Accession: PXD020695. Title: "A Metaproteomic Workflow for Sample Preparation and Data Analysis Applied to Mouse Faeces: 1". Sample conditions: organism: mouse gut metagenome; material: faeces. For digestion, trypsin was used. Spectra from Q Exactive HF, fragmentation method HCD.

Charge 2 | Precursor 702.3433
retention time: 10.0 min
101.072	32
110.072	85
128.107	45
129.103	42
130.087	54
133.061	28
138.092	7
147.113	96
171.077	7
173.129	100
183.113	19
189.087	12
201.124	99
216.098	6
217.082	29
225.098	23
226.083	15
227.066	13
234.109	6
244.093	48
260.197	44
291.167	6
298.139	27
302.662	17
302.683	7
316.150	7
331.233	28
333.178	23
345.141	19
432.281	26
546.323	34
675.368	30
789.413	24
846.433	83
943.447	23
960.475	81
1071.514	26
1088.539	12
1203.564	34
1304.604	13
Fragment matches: 147.113 (y_1); 260.197 (y_2); 331.233 (y_3); 432.281 (y_4); 546.323 (y_5); 675.368 (y_6); 789.413 (y_7); 846.433 (y_8); 960.475 (y_9); 1088.539 (y_10); 1203.564 (y_11); 1304.604 (y_12); 201.124 (b_2); 316.150 (b_3); 129.103 (y_1-H2O); 130.087 (y_1-NH3); 943.447 (y_9-NH3); 1071.514 (y_10-NH3); 183.113 (b_2-H2O); 298.139 (b_3-H2O); 173.129 (a_2); 189.087 (int(TD-CO)); 216.098 (int(NT)); 217.082 (int(TD)); 244.093 (int(DQ)); 345.141 (int(TDQ)); 101.072 (imm Q)
Proposed peptide: VTDQNGNENTALK (confident)
Modified residues: none | Theoretical neutral mass: 1402.6688 Da | Error: +2.3 ppm | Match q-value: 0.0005 | Measured neutral mass: 1402.672 Da